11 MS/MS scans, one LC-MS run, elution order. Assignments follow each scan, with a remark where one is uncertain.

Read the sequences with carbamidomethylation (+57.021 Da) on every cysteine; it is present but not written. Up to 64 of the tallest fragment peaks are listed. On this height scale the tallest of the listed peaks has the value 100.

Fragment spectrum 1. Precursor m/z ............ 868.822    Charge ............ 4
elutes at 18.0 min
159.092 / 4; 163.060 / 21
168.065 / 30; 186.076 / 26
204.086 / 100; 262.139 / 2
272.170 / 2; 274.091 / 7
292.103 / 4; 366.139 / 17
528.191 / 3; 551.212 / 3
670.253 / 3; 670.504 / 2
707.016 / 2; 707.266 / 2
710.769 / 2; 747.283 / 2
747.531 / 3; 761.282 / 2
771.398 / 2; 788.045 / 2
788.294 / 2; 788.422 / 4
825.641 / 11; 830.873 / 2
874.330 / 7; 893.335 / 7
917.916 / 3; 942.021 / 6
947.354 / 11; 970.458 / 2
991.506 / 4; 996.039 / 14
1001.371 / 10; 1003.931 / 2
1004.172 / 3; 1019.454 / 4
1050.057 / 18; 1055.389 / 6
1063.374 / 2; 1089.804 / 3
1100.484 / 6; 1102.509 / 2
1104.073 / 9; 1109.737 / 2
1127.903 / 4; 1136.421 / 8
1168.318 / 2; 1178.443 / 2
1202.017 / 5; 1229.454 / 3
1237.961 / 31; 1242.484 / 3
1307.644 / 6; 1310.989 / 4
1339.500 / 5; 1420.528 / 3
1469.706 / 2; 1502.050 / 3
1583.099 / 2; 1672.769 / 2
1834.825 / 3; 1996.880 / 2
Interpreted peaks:
- 262.139: y2
- 551.212: y4
- 1242.484: y10
- 1063.374: b17 2+
- 761.282: y12-H2O 2+
- 168.065: HexNAc-2H2O oxonium
- 186.076: HexNAc-H2O oxonium
- 204.086: HexNAc oxonium
- 366.139: HexHexNAc oxonium
- 528.191: Hex2HexNAc oxonium
- 670.253: Y2 4+
- 710.769: Y3 4+
- 825.641: Y1 3+
- 874.330: Y1+Fuc 3+
- 893.335: Y2 3+
- 942.021: Y2+Fuc 3+
- 947.354: Y3 3+
- 1001.371: Y4 3+
- 1055.389: Y5 3+
- 1136.421: Y0 2+
- 1237.961: Y1 2+
- 1310.989: Y1+Fuc 2+
- 1339.500: Y2 2+
- 1420.528: Y3 2+
- 159.092: immonium W
- 670.504: Y2 4+ 13C
Call: WGQNCSCHHGGYYNCEDK carrying about 1200 Da of N-glycan of unsettled composition
How sure: highly likely, 90%
Other candidates: nothing close

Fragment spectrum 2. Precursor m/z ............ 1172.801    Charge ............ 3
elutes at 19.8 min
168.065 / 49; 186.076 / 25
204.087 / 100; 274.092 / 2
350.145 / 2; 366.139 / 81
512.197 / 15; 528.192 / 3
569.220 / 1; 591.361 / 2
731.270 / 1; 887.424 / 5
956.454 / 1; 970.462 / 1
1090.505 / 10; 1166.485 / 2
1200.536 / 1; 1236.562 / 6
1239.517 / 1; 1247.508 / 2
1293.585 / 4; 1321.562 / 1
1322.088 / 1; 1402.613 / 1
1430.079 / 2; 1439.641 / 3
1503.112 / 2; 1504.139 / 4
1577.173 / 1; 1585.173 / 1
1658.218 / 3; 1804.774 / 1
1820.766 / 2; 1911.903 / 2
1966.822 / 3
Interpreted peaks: no ion series assigned
Call: unknown

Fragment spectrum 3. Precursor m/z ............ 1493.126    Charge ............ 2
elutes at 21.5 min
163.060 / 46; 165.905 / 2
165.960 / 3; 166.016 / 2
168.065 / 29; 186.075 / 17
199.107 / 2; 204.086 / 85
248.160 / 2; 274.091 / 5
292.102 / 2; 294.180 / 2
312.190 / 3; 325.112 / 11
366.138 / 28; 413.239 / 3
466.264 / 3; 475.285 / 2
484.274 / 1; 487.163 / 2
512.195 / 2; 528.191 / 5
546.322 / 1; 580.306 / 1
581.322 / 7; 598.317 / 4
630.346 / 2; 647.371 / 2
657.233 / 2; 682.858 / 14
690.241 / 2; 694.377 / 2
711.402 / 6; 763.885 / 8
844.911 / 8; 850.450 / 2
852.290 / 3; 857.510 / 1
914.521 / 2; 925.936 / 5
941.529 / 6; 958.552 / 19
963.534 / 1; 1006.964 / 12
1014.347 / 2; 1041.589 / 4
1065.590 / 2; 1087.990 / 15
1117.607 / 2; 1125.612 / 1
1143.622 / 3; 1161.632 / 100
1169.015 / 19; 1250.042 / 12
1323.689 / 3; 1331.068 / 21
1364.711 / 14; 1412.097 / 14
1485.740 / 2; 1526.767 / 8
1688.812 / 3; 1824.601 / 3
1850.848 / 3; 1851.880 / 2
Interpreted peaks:
- 248.160: y2
- 475.285: y4
- 546.322: y5
- 647.371: y6
- 857.510: y8
- 199.107: b2
- 312.190: b3
- 413.239: b4
- 484.274: b5
- 598.317: b6
- 711.402: b7
- 630.346: y6-NH3
- 294.180: b3-H2O
- 466.264: b5-H2O
- 580.306: b6-H2O
- 694.377: b7-NH3
- 168.065: HexNAc-2H2O oxonium
- 186.075: HexNAc-H2O oxonium
- 204.086: HexNAc oxonium
- 366.138: HexHexNAc oxonium
- 528.191: Hex2HexNAc oxonium
- 581.322: Y1 2+
- 682.858: Y2 2+
- 763.885: Y3 2+
- 844.911: Y4 2+
- 925.936: Y5 2+
- 958.552: Y0
- 1161.632: Y1
- 1364.711: Y2
- 1526.767: Y3
- 1688.812: Y4
Call: TPLTANITK carrying about 2027 Da of N-glycan of unsettled composition
How sure: highly likely, 90%
Other candidates: nothing close

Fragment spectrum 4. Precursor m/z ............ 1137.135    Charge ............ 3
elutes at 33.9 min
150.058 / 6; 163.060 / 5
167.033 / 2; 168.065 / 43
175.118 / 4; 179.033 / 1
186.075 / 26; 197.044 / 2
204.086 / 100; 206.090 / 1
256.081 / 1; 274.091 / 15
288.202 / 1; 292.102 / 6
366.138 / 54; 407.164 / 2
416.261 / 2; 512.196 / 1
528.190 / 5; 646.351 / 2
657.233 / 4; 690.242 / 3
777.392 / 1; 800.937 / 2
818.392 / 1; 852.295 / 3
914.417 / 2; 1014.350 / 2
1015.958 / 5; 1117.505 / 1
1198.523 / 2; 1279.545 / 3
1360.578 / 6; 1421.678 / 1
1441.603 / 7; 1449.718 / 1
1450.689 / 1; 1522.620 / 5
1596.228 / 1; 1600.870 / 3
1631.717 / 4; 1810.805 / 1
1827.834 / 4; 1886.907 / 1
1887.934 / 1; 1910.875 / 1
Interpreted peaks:
- 175.118: y1
- 288.202: y2
- 416.261: y3
- 646.351: y5
- 777.392: y6
- 1522.620: b14-H2O
- 168.065: HexNAc-2H2O oxonium
- 186.075: HexNAc-H2O oxonium
- 204.086: HexNAc oxonium
- 366.138: HexHexNAc oxonium
- 528.190: Hex2HexNAc oxonium
- 914.417: Y0 2+
- 1015.958: Y1 2+
- 1117.505: Y2 2+
- 1198.523: Y3 2+
- 1279.545: Y4 2+
- 1360.578: Y5 2+
- 1827.834: Y0
Call: GTFTDCALANMTEQIR, glycosylated (about 1582 Da of glycan, composition uncertain)
How sure: highly likely, 90%
Other candidates: nothing close

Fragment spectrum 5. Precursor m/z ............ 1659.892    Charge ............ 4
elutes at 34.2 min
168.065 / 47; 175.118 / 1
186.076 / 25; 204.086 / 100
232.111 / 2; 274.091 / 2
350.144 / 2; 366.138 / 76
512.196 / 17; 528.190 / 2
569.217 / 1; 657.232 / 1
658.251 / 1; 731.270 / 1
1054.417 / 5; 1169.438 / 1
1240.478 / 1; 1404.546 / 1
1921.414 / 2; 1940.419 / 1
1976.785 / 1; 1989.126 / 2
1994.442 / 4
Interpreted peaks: no ion series assigned
Call: no reliable match

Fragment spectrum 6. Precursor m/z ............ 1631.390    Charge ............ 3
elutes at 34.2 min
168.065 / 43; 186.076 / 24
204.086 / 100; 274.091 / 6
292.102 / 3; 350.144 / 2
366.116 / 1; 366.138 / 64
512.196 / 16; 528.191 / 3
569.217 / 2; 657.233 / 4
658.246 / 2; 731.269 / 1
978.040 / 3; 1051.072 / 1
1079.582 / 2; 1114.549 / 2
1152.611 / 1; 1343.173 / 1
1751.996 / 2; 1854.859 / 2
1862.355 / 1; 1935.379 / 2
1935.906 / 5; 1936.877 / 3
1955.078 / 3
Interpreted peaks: no ion series assigned
Call: no confident match

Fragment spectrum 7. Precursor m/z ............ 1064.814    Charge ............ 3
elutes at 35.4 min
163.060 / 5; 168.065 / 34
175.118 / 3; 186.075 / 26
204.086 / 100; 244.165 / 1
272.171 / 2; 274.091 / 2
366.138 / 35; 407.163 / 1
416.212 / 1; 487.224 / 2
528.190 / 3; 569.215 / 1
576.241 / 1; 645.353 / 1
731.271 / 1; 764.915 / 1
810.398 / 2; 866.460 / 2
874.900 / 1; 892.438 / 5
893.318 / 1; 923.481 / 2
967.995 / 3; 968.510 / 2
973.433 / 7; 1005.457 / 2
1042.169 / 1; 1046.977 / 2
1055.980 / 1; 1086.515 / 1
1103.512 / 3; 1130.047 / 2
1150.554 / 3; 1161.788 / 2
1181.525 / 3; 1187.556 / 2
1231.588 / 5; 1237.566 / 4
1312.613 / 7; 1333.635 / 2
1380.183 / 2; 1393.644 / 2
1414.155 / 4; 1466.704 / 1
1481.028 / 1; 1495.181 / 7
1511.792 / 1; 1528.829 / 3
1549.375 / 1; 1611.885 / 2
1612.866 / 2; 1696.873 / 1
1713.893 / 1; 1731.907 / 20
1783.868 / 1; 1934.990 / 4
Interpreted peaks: no ion series assigned
Call: no confident match

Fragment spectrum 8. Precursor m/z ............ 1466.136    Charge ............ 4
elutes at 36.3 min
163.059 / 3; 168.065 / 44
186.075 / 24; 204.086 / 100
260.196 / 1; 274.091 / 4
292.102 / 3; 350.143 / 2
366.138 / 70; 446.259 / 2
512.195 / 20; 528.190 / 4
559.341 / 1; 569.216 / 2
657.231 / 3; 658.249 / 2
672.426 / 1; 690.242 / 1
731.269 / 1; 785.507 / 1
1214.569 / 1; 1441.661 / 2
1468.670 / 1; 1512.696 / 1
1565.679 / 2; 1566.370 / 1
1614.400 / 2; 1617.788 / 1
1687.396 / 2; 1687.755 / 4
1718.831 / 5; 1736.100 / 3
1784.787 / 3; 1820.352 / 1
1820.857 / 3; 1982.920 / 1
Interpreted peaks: no ion series assigned
Call: no reliable match

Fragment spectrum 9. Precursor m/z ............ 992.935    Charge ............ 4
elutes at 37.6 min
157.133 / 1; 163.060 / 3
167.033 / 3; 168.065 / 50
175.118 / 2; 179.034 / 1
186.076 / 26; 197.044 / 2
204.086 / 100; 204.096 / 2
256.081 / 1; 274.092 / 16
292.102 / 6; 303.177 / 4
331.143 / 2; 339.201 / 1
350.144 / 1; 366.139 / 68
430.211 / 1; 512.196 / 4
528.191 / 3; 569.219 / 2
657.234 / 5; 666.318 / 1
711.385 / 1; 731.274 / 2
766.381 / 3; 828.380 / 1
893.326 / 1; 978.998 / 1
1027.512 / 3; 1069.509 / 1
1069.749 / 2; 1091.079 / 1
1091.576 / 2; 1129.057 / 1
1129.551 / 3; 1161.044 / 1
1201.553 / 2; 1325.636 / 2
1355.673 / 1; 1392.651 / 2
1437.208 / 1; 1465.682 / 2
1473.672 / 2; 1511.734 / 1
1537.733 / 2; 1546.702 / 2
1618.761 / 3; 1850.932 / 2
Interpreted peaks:
- 175.118: y1
- 303.177: y3
- 666.318: y6
- 331.143: b3
- 430.211: b4
- 168.065: HexNAc-2H2O oxonium
- 186.076: HexNAc-H2O oxonium
- 204.086: HexNAc oxonium
- 366.139: HexHexNAc oxonium
- 512.196: HexHexNAcFuc oxonium
- 528.191: Hex2HexNAc oxonium
- 1027.512: Y1 2+
- 1129.057: Y2 2+
- 1850.932: Y0
- 1129.551: Y2 2+ 13C
Call: GLCVLSVGANLTTFDGAR plus an N-glycan near 2118 Da; its composition is open
How sure: highly likely, 90%
Other candidates: nothing close

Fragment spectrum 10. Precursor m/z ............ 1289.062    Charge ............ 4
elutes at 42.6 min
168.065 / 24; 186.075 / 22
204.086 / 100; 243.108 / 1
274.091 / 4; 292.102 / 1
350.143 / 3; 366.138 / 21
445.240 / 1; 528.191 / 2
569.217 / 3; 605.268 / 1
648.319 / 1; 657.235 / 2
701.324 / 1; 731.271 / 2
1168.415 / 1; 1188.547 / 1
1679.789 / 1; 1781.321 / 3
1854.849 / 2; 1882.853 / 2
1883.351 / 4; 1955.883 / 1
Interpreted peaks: no ion series assigned
Call: none found

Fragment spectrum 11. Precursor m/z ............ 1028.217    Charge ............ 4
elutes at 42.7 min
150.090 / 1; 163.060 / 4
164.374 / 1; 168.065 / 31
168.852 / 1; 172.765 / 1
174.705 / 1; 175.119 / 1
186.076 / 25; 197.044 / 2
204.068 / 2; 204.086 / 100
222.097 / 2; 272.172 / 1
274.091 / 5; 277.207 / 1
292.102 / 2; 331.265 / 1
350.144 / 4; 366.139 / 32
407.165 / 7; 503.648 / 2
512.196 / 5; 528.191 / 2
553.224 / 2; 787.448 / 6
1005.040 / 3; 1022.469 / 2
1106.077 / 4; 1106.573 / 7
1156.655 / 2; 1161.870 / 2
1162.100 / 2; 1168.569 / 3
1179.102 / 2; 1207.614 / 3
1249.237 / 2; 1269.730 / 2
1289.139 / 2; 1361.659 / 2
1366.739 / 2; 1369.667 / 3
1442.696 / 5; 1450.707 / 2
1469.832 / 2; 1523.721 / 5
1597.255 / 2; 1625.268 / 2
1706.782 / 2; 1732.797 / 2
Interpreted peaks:
- 175.119: y1
- 787.448: y7
- 1156.655: y10
- 1269.730: y11
- 1469.832: y13
- 168.065: HexNAc-2H2O oxonium
- 186.076: HexNAc-H2O oxonium
- 204.086: HexNAc oxonium
- 274.091: NeuAc-H2O oxonium
- 292.102: NeuAc oxonium
- 366.139: HexHexNAc oxonium
- 512.196: HexHexNAcFuc oxonium
- 528.191: Hex2HexNAc oxonium
- 1106.077: Y1 2+
- 1179.102: Y1+Fuc 2+
- 1207.614: Y2 2+
- 1369.667: Y4 2+
- 1450.707: Y5 2+
- 1106.573: Y1 2+ 13C
Call: DHN[Glycan:HexNAc5Hex4Fuc1NeuAc1]ATSILQQLPLLSAMR as its M+1 isotope
How sure: highly likely, 90%
Other candidates: nothing close
Modified residues: an N-glycan of composition HexNAc5Hex4Fuc1NeuAc1 on N3
Cleavages seen: 5 of 17

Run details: The digesting enzyme was trypsin. The technique used to fragment the peptides was HCD.